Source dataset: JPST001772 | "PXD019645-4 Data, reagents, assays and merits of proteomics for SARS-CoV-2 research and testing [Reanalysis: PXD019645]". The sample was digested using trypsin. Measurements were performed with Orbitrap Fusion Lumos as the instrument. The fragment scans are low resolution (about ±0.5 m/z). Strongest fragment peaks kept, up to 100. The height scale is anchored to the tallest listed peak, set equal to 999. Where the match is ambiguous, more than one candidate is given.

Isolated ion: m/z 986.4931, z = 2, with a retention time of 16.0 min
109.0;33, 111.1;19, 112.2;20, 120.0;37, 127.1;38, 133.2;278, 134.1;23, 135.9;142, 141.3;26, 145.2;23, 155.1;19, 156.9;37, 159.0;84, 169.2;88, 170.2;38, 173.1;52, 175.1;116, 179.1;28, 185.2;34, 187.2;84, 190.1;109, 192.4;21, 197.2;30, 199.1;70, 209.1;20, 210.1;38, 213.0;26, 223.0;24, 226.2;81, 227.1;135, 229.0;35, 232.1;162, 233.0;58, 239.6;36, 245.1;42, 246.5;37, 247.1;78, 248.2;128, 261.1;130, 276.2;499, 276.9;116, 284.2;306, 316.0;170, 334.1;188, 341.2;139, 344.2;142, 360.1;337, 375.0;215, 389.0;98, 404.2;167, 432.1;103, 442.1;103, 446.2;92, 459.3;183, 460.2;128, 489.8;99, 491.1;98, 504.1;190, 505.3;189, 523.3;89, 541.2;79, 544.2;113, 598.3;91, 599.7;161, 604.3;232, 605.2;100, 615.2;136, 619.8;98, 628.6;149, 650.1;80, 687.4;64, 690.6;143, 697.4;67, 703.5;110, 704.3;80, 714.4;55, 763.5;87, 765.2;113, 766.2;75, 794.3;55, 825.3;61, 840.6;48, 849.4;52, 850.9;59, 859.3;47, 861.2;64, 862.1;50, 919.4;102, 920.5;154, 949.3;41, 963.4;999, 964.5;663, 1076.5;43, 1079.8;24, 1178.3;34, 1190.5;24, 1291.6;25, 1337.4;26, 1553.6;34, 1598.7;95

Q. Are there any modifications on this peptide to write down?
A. Yes. Modification(s): carbamidomethylation on C2.

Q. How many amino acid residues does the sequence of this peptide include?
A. Its length is 18 residues.

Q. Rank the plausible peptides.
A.
  DC(+57.02)VGSYTLIPYVVTATGR, 99%

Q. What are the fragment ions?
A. 135.9: immonium Y | 175.1: y1 | 232.1: y2 | 248.2: a2 | 276.2: b2 | 375.0: b3 | 404.2: y4 | 432.1: b4 | 491.1: a5 | 604.3: y6 | 605.2: y6 iso1 | 703.5: y7 | 765.2: b7-H2O | 963.4: y9 | 964.5: y9 iso1 | 1076.5: y10

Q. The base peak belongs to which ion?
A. Peak m/z 963.4 -> y9: the last 9 residues (PYVVTATGR), charge 1+.

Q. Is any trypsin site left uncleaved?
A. None were missed.

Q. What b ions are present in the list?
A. b2, b3 and b4.